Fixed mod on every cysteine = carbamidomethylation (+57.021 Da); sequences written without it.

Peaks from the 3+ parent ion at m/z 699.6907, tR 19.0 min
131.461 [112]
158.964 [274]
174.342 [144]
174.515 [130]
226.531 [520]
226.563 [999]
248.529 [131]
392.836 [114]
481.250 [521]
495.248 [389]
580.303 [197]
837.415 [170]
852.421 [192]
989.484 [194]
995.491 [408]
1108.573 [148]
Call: LTGRHETGHIGTFSSGVANR (90%)
Modified residues: none
Molecular formula: C88H141N31O29
Explained intensity: 37%
Backbone bonds with an ion: 5 of 19
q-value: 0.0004
Stretches of unproven order: L1-G8, F13-R20
Annotation: 495.248 b9 2+ | 580.303 b11 2+ | 837.415 y8 | 852.421 b8 | 989.484 b9 | 995.491 y10 | 1108.573 y11

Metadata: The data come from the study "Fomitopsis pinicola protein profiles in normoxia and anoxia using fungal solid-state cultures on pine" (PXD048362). The sample derives from Fomitopsis pinicola. The digest was prepared with trypsin. The mass spectrometer was Orbitrap Exploris 480.